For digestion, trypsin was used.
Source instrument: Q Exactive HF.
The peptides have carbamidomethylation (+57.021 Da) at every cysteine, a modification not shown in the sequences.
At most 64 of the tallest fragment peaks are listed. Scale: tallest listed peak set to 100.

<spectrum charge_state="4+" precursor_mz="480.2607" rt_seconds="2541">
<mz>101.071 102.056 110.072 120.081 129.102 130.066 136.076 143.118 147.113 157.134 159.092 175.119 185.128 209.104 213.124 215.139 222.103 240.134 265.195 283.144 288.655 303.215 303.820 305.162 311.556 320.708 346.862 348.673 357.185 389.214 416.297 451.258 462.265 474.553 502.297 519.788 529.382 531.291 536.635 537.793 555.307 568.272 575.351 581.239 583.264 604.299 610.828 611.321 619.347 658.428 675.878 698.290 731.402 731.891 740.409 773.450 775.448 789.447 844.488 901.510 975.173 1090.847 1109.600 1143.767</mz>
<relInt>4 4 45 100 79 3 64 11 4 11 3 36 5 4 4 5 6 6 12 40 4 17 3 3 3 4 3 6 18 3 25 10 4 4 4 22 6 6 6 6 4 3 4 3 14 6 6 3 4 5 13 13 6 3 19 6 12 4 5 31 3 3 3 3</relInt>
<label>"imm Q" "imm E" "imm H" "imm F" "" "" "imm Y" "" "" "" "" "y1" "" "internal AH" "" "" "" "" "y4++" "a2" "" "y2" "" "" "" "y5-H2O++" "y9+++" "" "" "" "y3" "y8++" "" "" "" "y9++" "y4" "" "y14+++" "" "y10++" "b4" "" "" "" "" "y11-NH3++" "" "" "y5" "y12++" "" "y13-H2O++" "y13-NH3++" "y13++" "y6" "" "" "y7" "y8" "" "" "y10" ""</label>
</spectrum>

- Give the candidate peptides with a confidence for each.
  FYKELQAHGADELLKR
Conf.: 0.99
Runners-up: none

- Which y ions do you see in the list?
  y1, y2, y3, y4, y5, y6, y7, y8, y9, y10, y12, y13 and y14.

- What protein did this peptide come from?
  Actin-related protein 2/3 complex subunit 2 (ARPC2, O15144), residues 63 to 78.